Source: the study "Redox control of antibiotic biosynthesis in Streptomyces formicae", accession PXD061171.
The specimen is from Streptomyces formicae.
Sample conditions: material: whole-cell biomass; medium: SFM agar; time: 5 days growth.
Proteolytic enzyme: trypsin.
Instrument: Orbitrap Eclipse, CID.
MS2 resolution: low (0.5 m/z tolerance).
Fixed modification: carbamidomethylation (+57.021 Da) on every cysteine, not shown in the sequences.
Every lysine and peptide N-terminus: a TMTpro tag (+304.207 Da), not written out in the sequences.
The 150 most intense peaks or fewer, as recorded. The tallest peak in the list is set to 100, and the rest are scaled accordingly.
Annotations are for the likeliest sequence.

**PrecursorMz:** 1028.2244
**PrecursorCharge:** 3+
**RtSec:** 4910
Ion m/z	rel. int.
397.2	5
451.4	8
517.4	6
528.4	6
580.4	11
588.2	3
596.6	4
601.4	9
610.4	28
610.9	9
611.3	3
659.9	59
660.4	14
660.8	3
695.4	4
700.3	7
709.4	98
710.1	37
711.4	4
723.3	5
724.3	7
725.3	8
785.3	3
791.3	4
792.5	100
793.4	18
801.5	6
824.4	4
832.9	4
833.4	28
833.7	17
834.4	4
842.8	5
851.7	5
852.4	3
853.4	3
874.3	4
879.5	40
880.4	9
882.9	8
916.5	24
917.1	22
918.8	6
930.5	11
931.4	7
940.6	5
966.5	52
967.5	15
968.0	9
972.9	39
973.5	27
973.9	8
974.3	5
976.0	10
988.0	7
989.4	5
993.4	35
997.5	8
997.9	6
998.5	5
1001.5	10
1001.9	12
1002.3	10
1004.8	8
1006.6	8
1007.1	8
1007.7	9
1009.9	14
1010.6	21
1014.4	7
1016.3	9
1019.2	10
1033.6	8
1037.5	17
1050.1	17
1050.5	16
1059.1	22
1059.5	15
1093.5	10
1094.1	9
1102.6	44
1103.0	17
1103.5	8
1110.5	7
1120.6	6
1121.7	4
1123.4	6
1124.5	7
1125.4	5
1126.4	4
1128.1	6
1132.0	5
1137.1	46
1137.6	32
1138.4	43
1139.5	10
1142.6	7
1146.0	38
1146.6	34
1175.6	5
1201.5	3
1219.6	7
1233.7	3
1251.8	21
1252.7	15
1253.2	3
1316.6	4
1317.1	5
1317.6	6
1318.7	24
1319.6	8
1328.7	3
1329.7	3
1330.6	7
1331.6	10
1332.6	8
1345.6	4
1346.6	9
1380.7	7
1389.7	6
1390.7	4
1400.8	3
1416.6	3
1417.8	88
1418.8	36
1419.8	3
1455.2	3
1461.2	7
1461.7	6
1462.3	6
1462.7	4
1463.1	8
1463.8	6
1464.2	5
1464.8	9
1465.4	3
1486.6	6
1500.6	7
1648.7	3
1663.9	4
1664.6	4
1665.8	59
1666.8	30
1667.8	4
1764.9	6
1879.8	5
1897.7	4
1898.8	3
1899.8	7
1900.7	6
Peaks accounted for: y1 (451.4), y2 (580.4), y3 (695.4), y4 (792.5), y5 (879.5), y6 (966.5), y7 (1037.5), y8 (1138.4), y10 (1380.7), y13 (1665.8), y13 2+ (833.7), y14 (1764.9), y14 2+ (882.9), b7 (1033.6), b8 (1219.6), b8 2+ (610.4), b9 (1318.7), b9 2+ (659.9), b10 (1417.8), b10 2+ (709.4), b12 2+ (801.5), b14 2+ (916.5), b15 2+ (972.9), b17 2+ (1059.1), b18 2+ (1102.6), b19 2+ (1146.0), b22 2+ (1316.6), y8-H2O (1120.6), b10-NH3 (1400.8), b17-H2O 2+ (1050.1), b18-H2O 2+ (1093.5), b19-H2O 2+ (1137.1), y4 13C (793.4), y5 13C (880.4), y6 13C (967.5), y8-H2O 13C (1121.7), y8 13C (1139.5), b9 13C (1319.6), b10 13C (1418.8), y13 13C (1666.8)
Best match: RSEGVSLWVVPSTEITASSPDEK (99%)
Theoretical neutral mass: 3081.6479 Da
Intensity explained: 54%
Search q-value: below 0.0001